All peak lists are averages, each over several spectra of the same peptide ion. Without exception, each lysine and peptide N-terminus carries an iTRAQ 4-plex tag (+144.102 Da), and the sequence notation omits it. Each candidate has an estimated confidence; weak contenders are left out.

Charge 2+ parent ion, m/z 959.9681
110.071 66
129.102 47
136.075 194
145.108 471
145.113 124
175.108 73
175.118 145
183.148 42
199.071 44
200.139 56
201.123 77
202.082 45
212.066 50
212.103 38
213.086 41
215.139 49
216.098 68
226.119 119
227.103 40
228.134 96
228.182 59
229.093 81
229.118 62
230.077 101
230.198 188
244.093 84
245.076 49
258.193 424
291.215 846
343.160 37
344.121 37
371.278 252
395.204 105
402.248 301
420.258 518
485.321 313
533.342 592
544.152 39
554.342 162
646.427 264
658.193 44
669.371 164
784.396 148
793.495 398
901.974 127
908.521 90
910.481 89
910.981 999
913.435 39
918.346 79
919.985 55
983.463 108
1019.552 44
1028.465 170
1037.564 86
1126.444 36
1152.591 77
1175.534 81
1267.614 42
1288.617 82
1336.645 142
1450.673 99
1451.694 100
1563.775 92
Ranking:
#1 IINS(ph)DDEDFLLEK, probability 0.99
Modified residues: phosphorylation on S4 | Formula: C76[13C]6H132N17[15N]2O31P | Monoisotopic mass: 1917.9216 Da | Backbone bonds with an ion: 12 of 12 | Stretches of unproven order: none
Ions assigned:
  145.108 cleaved tag
  200.139 IN-CO internal
  228.134 IN internal
  230.198 a1+
  245.076 DE internal
  258.193 b1+
  291.215 y1+
  371.278 b2+
  402.248 y2-H2O+
  420.258 y2+
  485.321 b3+
  533.342 y3+
  554.342 b4-H3PO4+
  646.427 y4+
  669.371 b5-H3PO4+
  784.396 b6-H3PO4+
  793.495 y5+
  908.521 y6+
  910.981 precursor-H3PO4++
  913.435 b7-H3PO4+
  1019.552 y7-H2O+
  1028.465 b8-H3PO4+
  1037.564 y7+
  1126.444 b8+
  1152.591 y8+
  1175.534 b9-H3PO4+
  1267.614 y9+
  1288.617 b10-H3PO4+
  1336.645 y10-H3PO4+
  1450.673 y11-H3PO4+
  1451.694 y11-H3PO4+ M+1
  1563.775 y12-H3PO4+

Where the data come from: The biological material was derived from Plasmodium falciparum. Fragmentation type: HCD.